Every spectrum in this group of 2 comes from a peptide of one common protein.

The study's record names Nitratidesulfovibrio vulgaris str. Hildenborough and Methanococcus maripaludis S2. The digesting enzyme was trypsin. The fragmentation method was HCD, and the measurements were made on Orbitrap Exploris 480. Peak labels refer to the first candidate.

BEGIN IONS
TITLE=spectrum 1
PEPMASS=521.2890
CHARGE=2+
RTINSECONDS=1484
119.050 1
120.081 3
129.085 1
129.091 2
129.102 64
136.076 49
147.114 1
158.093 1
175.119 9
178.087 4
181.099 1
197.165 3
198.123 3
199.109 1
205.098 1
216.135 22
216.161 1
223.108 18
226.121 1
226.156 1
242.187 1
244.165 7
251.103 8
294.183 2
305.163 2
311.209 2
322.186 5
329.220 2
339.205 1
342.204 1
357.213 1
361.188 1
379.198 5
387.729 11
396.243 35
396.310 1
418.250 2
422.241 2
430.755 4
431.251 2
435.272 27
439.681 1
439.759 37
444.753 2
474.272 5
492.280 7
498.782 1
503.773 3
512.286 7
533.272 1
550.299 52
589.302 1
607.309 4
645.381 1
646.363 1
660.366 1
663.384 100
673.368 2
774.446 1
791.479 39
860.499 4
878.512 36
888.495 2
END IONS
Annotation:
175.119 y1 +R
322.186 y2 +F
435.272 y3 +L
550.299 y4 +D
663.384 y5 +L
791.479 y6 +K
396.243 y6^2
878.512 y7 +S
439.759 y7^2
251.103 b2 +YS
379.198 b3 +K
492.280 b4 +L
607.309 b5 +D
158.093 y1-17
305.163 y2-17
418.250 y3-17
533.272 y4-17
646.363 y5-17
774.446 y6-17
387.729 y6-17^2
860.499 y7-18
430.755 y7-18^2
361.188 b3-18
474.272 b4-18
589.302 b5-18
223.108 a2
512.286 precursor-18^2
198.123 SK-18 internal
216.135 SK internal
242.187 KL internal
311.209 SKL-18 internal
329.220 SKL internal
342.204 LDL internal
357.213 KLD internal
120.081 immonium F
136.076 immonium Y
Likeliest peptide: YSKLDLFR (high, 90%)

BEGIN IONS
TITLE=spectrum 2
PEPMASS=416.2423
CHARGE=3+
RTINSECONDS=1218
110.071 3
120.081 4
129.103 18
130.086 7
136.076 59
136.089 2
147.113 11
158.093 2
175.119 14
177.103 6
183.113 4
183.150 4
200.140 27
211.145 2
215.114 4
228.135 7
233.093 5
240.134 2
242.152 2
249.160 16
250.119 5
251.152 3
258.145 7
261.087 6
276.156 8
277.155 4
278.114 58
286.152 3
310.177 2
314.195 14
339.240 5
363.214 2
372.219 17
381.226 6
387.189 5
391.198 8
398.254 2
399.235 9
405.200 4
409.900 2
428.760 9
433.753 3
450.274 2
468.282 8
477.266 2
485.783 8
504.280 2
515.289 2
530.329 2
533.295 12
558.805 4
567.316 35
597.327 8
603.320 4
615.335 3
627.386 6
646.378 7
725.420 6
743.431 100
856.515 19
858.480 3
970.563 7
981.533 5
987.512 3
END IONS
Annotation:
147.113 y1 +K
276.156 y2 +E
405.200 y3 +E
533.295 y4 +K
646.378 y5 +I
743.431 y6 +P
372.219 y6^2
856.515 y7 +L
428.760 y7^2
970.563 y8 +N
485.783 y8^2
567.316 y9^2 +Y
277.155 b2 +IY
391.198 b3 +N
504.280 b4 +L
129.103 y1-18
130.086 y1-17
258.145 y2-18
387.189 y3-18
725.420 y6-18
363.214 y6-18^2
477.266 y8-17^2
558.805 y9-17^2
249.160 a2
183.150 LP-28 internal
200.140 NL-28 internal
211.145 LP internal
228.135 NL internal
250.119 YN-28 internal
278.114 YN internal
339.240 PIK internal
468.282 PIKE internal
597.327 PIKEE internal
136.076 immonium Y
Likeliest peptide: IYNLPIKEEK (very high, 99%)

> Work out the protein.
Probable minor pilin MMP0601 (MMP0601, Q6LZM3, Methanococcus maripaludis).

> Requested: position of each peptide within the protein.
IYNLPIKEEK (116-125), YSKLDLFR (206-213).

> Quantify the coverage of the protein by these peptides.
The peptides include 18 of the 295 residues of the protein (6%).